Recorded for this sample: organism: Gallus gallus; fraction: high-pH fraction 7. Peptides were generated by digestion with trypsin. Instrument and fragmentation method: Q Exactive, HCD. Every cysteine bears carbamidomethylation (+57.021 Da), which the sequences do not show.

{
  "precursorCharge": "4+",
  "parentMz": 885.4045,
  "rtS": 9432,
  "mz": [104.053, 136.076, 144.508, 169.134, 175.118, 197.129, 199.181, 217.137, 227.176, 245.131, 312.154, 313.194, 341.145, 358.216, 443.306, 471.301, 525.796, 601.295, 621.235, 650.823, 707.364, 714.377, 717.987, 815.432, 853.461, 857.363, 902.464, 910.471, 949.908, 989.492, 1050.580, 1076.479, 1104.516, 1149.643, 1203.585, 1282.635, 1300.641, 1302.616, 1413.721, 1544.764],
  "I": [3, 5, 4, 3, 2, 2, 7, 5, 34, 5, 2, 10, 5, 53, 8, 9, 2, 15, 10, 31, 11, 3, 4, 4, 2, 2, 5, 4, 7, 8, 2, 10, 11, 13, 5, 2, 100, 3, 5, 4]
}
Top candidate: FPPLGGGGGIGYEANPGVGQAAMSGSMMGSDMRPER [0.60]
Observed mass: 3537.589 Da
Peaks accounted for: 175.118 = y1, 857.363 = y16++, 949.908 = y18++, 1076.479 = y21++, 717.987 = y21+++, 245.131 = b2, 853.461 = b10, 910.471 = b11, 217.137 = a2, 104.053 = immonium M, 136.076 = immonium Y
Probably co-isolated: ILMLPVDSSTLPEAER, charge 2, m/z 885.97; its peaks: 227.176 = b2, 358.216 = b3, 471.301 = b4, 601.295 = y5, 714.377 = y6, 815.432 = y7, 902.464 = y8, 989.492 = y9, 1104.516 = y10, 1203.585 = y11, 1300.641 = y12, 1413.721 = y13, 1544.764 = y14